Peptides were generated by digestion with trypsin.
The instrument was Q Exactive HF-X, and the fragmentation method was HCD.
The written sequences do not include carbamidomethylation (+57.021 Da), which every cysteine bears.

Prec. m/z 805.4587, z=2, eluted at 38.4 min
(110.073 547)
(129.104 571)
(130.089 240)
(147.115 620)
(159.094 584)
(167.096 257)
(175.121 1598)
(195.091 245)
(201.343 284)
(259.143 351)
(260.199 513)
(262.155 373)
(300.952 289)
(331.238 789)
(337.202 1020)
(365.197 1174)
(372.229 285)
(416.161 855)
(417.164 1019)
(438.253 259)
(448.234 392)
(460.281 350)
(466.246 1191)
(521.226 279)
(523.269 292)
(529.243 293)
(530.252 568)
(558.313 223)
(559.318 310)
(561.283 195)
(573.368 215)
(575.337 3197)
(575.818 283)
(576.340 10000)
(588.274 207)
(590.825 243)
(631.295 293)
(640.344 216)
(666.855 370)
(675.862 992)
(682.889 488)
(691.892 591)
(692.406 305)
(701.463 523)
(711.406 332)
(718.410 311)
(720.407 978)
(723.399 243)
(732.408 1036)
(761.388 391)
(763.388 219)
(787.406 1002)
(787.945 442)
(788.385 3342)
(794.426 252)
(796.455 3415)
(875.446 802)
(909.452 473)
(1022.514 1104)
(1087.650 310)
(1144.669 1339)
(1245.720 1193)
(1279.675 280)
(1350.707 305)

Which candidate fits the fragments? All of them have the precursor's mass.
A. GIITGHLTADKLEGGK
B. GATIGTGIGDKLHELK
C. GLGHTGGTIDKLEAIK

GLGHTGGTIDKLEAIK (C). Looking at matched b and y ions, we get 4 for A, 5 for B and 22 for C.

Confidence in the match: very high
Peak assignments:
110.073	imm H
129.104	y1-H2O+
130.089	y1-NH3+
147.115	y1+
260.199	y2+
331.238	y3+
337.202	a4+
365.197	b4+
438.253	a5+
448.234	b5-H2O+
460.281	y4+
466.246	b5+
523.269	b6+
573.368	y5+
575.818	b12++
640.344	b13++
666.855	b14-H2O++
675.862	b14++
682.889	y13-H2O++
691.892	y13++
701.463	y6+
711.406	y14-H2O++
720.407	y14++
723.399	b15-H2O++
732.408	b15++
794.426	b9+
796.455	p-H2O++
909.452	b10+
1087.650	y10+
1144.669	y11+
1245.720	y12+
1279.675	b13+
1350.707	b14+